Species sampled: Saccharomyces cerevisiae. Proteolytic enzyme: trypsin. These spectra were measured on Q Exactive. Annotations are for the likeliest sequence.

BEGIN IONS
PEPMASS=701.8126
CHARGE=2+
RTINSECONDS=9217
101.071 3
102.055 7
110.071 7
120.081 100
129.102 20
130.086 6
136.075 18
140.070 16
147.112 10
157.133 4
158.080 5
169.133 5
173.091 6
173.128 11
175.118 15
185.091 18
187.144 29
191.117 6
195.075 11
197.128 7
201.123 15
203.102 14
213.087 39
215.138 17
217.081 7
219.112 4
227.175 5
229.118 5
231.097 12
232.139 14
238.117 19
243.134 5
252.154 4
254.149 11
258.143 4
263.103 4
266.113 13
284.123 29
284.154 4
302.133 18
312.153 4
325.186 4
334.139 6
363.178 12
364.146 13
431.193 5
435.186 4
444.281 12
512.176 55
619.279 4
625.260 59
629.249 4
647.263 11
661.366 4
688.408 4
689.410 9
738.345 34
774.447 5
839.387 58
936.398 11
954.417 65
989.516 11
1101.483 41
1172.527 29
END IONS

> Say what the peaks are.
175.118 = y1 | 232.139 = y2 | 363.178 = y3 | 512.176 = y4 | 625.260 = y5 | 738.345 = y6 | 839.387 = y7 | 954.417 = y8 | 1101.483 = y9 | 1172.527 = y10 | 231.097 = b2 | 302.133 = b3 | 936.398 = y8-H2O | 213.087 = b2-H2O | 284.123 = b3-H2O | 431.193 = b4-H2O | 647.263 = b6-H2O | 102.055 = a1 | 203.102 = a2 | 173.091 = TA internal | 187.144 = TL-CO internal | 191.117 = AF-CO internal | 197.128 = TL-H2O internal | 215.138 = TL internal | 217.081 = DT internal | 219.112 = AF internal | 227.175 = LI internal | 263.103 = FD internal | 334.139 = AFD internal | 364.146 = FDT internal | 435.186 = TAFD internal | 120.081 = Imm-F

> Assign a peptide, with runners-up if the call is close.
ETAFDTLIC(+45.99)MGR
Est. probability: 0.99